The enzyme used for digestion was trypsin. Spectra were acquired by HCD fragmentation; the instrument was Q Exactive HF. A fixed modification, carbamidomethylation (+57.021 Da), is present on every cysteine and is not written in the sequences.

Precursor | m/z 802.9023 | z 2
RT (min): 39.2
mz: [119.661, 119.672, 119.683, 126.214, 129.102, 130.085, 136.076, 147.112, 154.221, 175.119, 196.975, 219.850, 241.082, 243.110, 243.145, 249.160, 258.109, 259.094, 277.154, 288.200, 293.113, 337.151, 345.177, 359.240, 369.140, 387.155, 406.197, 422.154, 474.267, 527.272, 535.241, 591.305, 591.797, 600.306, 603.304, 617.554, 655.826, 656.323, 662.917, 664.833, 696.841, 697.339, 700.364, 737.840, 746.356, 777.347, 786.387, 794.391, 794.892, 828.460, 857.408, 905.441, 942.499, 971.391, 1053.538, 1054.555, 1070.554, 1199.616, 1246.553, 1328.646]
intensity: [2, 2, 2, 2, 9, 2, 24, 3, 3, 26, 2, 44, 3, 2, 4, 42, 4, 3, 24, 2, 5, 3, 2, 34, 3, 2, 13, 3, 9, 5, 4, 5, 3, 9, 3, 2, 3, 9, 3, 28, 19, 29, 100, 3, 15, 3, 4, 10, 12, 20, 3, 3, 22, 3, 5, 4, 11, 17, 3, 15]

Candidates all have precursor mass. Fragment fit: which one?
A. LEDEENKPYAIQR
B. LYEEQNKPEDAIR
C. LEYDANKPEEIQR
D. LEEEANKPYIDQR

B
The number of matched b and y ions is 2 for A, 20 for B, 5 for C and 2 for D.

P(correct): 0.99
Annotation: 136.076 -> imm Y | 175.119 -> y1 | 241.082 -> EE-H2O internal | 243.110 -> QN internal | 243.145 -> NK internal | 249.160 -> a2 | 258.109 -> EQ internal | 259.094 -> EE internal | 277.154 -> b2 | 288.200 -> y2 | 293.113 -> YE internal | 359.240 -> y3 | 406.197 -> b3 | 422.154 -> YEE internal | 474.267 -> y4 | 527.272 -> y9-NH3 2+ | 535.241 -> b4 | 591.305 -> y10-H2O 2+ | 591.797 -> y10-NH3 2+ | 600.306 -> y10 2+ | 603.304 -> y5 | 655.826 -> y11-H2O 2+ | 656.323 -> y11-NH3 2+ | 664.833 -> y11 2+ | 700.364 -> y6 | 737.840 -> y12-NH3 2+ | 746.356 -> y12 2+ | 777.347 -> b6 | 794.391 -> prec-NH3 2+ | 794.892 -> prec-NH3 2+ isotope | 828.460 -> y7 | 905.441 -> b7 | 942.499 -> y8 | 1053.538 -> y9-NH3 | 1070.554 -> y9 | 1199.616 -> y10 | 1246.553 -> b10 | 1328.646 -> y11